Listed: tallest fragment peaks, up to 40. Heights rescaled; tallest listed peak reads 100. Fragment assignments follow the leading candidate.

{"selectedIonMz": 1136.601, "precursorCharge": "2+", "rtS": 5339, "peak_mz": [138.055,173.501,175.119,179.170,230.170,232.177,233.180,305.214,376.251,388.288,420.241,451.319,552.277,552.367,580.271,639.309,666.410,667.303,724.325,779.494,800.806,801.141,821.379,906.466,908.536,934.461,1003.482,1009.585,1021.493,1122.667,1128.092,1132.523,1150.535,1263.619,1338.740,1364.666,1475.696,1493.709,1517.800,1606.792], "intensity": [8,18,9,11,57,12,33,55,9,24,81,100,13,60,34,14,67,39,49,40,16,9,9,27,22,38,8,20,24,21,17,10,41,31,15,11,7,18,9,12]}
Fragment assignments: 451.319 -> y1 +K(tmtpro) | 552.367 -> y2 +T | 666.410 -> y3 +N | 779.494 -> y4 +L | 908.536 -> y5 +E | 1009.585 -> y6 +T | 1122.667 -> y7 +L | 1338.740 -> y9 +SE | 420.241 -> b1 +(tmtpro)-D | 580.271 -> b2 +C(cam) | 667.303 -> b3 +S | 724.325 -> b4 +G | 821.379 -> b5 +P | 934.461 -> b6 +L | 1021.493 -> b7 +S | 1150.535 -> b8 +E | 1263.619 -> b9 +L | 1364.666 -> b10 +T | 1493.709 -> b11 +E | 1606.792 -> b12 +L | 1003.482 -> b7-18 | 1132.523 -> b8-18 | 1475.696 -> b11-18 | 552.277 -> a2 | 639.309 -> a3 | 906.466 -> a6 | 1128.092 -> precursor-17^2 | 305.214 -> intact tag
ID: (tmtpro)-DC(cam)SGPLSELTELNTK(tmtpro) (prob. 99%)
Modified residues: a TMTpro tag on the N-terminus, carbamidomethylation on C2 and a TMTpro tag on K15 | Molecular formula: C84[13C]14H164N20[15N]4O34S | Monoisotopic mass: 2271.1914 Da | Backbone bonds with an ion: 14 of 14 | Source protein: Vesicle transport protein SEC20 (Bnip1, Q8VHI8) | Protein positions: 32-46 | Neutral mass: 2271.187 Da | Order taken from the database: none

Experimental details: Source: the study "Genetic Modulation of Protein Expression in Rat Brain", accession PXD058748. Sampled organism(s): Rattus norvegicus. Recorded for this sample: material: whole brain. Enzyme: trypsin. Instrument: Orbitrap Fusion, HCD.